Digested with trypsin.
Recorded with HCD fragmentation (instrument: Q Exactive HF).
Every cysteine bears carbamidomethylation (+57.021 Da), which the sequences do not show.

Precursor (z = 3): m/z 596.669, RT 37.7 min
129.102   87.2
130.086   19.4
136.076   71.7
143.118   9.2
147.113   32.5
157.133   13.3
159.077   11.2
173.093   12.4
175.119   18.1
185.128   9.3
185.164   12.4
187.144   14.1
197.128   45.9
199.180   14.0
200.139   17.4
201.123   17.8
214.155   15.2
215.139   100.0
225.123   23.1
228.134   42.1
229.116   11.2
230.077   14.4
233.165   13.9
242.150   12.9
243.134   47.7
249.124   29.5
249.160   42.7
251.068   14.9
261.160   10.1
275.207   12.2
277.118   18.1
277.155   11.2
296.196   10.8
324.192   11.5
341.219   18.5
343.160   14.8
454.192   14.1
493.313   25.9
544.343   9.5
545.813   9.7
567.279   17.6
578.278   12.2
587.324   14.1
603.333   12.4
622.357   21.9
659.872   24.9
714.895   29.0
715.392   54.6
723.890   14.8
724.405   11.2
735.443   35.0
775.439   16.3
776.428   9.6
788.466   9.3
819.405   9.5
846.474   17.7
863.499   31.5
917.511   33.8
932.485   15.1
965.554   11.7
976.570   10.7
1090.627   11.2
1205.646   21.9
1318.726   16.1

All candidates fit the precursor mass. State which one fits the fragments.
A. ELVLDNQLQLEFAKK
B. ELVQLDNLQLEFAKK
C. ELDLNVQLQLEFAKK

Final answer: B, ELVQLDNLQLEFAKK. Count the b and y ions that match: 9 for A, 15 for B and 8 for C.

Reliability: very strong, 99%
Fragment ions: 129.102 y1-H2O, 130.086 y1-NH3, 147.113 y1, 200.139 int(AK), 201.123 int(LD-CO), 214.155 int(QL-CO), 215.139 a2, 225.123 b2-H2O, 228.134 int(VQ), 229.116 int(LD), 230.077 int(DN), 242.150 int(QL), 243.134 b2, 249.124 int(EF-CO), 275.207 y2, 277.118 int(EF), 324.192 b3-H2O, 341.219 int(LVQ), 343.160 int(LDN), 493.313 y4, 545.813 y9 2+, 603.333 y10 2+, 622.357 y5, 659.872 y11 2+, 714.895 y12-H2O 2+, 715.392 y12-NH3 2+, 723.890 y12 2+, 735.443 y6, 846.474 y7-NH3, 863.499 y7, 976.570 y8, 1090.627 y9, 1205.646 y10, 1318.726 y11